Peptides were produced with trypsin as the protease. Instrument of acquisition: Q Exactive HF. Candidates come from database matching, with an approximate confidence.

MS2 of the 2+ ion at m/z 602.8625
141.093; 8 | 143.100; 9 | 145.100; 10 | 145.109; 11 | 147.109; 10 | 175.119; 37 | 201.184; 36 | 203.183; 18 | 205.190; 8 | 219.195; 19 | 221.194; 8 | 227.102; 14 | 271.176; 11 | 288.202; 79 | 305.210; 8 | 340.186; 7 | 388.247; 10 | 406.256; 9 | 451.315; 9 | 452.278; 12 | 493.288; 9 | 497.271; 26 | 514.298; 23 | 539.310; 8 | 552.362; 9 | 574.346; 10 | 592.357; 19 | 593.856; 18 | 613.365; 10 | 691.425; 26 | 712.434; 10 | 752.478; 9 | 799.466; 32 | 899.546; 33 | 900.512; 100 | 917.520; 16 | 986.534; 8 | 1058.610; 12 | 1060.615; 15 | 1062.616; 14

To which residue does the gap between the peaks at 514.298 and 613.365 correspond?
The gap comes to 99.067. The residue that fits is valine (V), residue mass 99.068.

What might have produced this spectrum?
[iTRAQ8plex]-TSVVPEIR (99%)

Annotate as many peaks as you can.
175.12 is y1; 288.20 is y2; 514.30 is y4; 613.37 is y5; 712.43 is y6; 799.47 is y7; 406.26 is b1; 493.29 is b2; 592.36 is b3; 691.43 is b4; 917.52 is b6; 271.18 is y2-NH3; 497.27 is y4-NH3; 574.35 is b3-H2O; 593.86 is parent-H2O²⁺; 227.10 is internal PE; 340.19 is internal PEI; 305.21 is intact tag

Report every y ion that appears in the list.
y1, y2, y4, y5, y6 and y7.

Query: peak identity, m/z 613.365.
m/z: 613.365 | Ion: y5 | Description: the last 5 residues (VPEIR), charge 1+

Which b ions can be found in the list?
b1, b2, b3, b4 and b6.

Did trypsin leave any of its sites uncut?
Missed cleavages: none.